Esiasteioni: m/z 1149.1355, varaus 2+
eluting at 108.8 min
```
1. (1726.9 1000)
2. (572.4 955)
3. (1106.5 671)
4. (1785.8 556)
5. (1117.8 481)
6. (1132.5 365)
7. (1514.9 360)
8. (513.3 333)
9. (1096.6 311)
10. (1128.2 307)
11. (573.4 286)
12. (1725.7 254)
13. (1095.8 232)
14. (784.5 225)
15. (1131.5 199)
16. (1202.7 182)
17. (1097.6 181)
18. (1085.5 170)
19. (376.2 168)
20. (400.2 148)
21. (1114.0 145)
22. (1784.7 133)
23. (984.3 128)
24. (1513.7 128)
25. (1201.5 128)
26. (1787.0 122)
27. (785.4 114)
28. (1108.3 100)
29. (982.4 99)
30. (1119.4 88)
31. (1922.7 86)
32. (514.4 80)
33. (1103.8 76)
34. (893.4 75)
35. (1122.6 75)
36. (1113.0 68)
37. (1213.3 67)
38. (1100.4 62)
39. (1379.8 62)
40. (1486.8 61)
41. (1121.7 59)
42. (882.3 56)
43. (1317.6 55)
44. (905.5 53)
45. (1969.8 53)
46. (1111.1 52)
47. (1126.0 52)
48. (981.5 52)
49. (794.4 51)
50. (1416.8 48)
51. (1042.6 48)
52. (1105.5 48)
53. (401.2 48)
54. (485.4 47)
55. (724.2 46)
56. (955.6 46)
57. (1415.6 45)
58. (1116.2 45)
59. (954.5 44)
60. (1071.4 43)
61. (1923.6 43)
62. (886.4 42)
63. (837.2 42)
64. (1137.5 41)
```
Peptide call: [+229.1629]-VAIPNSAVDC[+57.0215]SGLPDPVK[+229.1629]
Estimated probability: 99%
Monoisotopic mass: 2296.2503 Da
Precursor mass error: +2.7 ppm
Intensity explained: 38%
From protein: Endosome/lysosome-associated apoptosis and autophagy regulator family member 2 (Elapor2, Q3UZV7)
Protein's organism: Mus musculus
Precursor neutral mass: 2296.256 Da
Residues the ladder does not order: V1-A2, P4-N5, C10-S11, G12-L13, P14-D15, P16-V17
Assigned peaks:
```
1. (1726.9 1000) = ?
2. (572.4 955) = y3
3. (1106.5 671) = ?
4. (1785.8 556) = ?
5. (1117.8 481) = ?
6. (1132.5 365) = ?
7. (1514.9 360) = ?
8. (513.3 333) = b3
9. (1096.6 311) = b9
10. (1128.2 307) = ?
11. (573.4 286) = y3 isotope
12. (1725.7 254) = b15
13. (1095.8 232) = ?
14. (784.5 225) = y5
15. (1131.5 199) = ?
16. (1202.7 182) = ?
17. (1097.6 181) = b9 isotope
18. (1085.5 170) = ?
19. (376.2 168) = y1
20. (400.2 148) = b2
21. (1114.0 145) = ?
22. (1784.7 133) = y15
23. (984.3 128) = ?
24. (1513.7 128) = b13
25. (1201.5 128) = y9
26. (1787.0 122) = ?
27. (785.4 114) = y5 isotope
28. (1108.3 100) = ?
29. (982.4 99) = ?
30. (1119.4 88) = ?
31. (1922.7 86) = ?
32. (514.4 80) = b3 isotope
33. (1103.8 76) = ?
34. (893.4 75) = ?
35. (1122.6 75) = ?
36. (1113.0 68) = ?
37. (1213.3 67) = ?
38. (1100.4 62) = ?
39. (1379.8 62) = ?
40. (1486.8 61) = y12
41. (1121.7 59) = ?
42. (882.3 56) = b7
43. (1317.6 55) = ?
44. (905.5 53) = ?
45. (1969.8 53) = ?
46. (1111.1 52) = ?
47. (1126.0 52) = ?
48. (981.5 52) = b8
49. (794.4 51) = b6-NH3
50. (1416.8 48) = y11 isotope
51. (1042.6 48) = ?
52. (1105.5 48) = ?
53. (401.2 48) = b2 isotope
54. (485.4 47) = a3
55. (724.2 46) = b5
56. (955.6 46) = ?
57. (1415.6 45) = y11
58. (1116.2 45) = ?
59. (954.5 44) = y7
60. (1071.4 43) = ?
61. (1923.6 43) = ?
62. (886.4 42) = ?
63. (837.2 42) = ?
64. (1137.5 41) = ?
```

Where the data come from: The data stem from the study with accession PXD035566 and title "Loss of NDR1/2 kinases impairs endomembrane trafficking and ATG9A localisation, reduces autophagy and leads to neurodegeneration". The sample was prepared from Mus musculus. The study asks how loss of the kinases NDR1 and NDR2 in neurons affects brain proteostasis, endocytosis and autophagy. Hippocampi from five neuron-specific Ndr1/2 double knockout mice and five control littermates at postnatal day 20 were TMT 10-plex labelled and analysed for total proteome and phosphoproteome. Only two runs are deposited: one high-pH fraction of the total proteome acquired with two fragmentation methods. The protease here was trypsin. The instrument in this experiment was Orbitrap Eclipse; ions were fragmented by CID. Expect fragment mass errors of up to 0.5 m/z.